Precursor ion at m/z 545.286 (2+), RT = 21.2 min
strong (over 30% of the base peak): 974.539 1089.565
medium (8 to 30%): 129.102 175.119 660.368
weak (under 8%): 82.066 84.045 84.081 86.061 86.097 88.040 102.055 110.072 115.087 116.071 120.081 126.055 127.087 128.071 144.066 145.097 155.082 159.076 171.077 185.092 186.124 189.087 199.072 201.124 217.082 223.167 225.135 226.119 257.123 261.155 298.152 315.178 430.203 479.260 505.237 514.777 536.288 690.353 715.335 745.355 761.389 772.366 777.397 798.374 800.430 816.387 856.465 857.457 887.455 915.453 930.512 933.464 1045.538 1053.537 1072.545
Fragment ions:
m/z 175.119: y1 +R
m/z 660.368: y6
m/z 974.539: y9 +TGR
m/z 217.082: b2 +DT
m/z 430.203: b4 +GR
m/z 715.335: b7 +PST
m/z 816.387: b8 +T
m/z 915.453: b9 +V
m/z 856.465: y8-NH3
m/z 479.260: y9-NH3(2+)
m/z 199.072: b2-H2O
m/z 798.374: b8-H2O
m/z 88.040: a1
m/z 189.087: a2
m/z 887.455: a9
m/z 1089.565: parent
m/z 315.178: int. TGR
First choice: DTGRPSTTVR (confidence 99%)
PTMs: none | Calculated mass: 1088.5574 Da | Explained intensity: 66% | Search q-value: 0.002 | Measured neutral mass: 1088.557 Da | Stretches of unproven order: G3-R4, P5-T7

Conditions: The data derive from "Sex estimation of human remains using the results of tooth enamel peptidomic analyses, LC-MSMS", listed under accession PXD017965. The sample derives from Homo sapiens. Recorded for this sample: material: tooth enamel (archaeological remains). Sample preparation did not include digestion with a protease. These spectra were measured on Q Exactive.